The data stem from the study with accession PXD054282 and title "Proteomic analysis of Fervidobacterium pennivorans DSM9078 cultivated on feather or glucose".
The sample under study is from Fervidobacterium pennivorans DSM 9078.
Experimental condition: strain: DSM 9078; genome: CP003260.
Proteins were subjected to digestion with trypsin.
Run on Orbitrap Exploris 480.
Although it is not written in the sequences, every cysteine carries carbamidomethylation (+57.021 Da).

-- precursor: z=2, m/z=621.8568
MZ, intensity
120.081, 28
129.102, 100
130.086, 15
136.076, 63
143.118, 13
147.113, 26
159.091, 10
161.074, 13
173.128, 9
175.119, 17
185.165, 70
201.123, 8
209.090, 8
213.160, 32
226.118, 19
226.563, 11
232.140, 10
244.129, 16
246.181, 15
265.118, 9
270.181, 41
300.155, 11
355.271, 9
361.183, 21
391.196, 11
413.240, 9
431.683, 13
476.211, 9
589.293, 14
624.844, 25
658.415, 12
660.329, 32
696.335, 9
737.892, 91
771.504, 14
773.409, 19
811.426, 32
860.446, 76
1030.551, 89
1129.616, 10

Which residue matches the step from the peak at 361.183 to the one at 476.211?
Between the peaks lies a gap of 115.028, matching aspartate (D), for which the residue mass is 115.027.

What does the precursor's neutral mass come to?
1241.699 Da, obtained as 2 × (m/z − 1.00728).

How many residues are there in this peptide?
Number of residues: 12.

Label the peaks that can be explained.
175.119: y1 +R
232.140: y2 +G
361.183: y3 +E
476.211: y4 +D
589.293: y5 +I
660.329: y6 +A
773.409: y7 +I
860.446: y8 +S
1030.551: y10 +GI
1129.616: y11 +V
213.160: b2 +IV
270.181: b3 +G
185.165: a2
173.128: internal IS-CO
201.123: internal IS
300.155: internal AID
413.240: internal IAID

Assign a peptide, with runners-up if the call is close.
IVGISIAIDEGR
P(correct): 0.99
Runners-up: none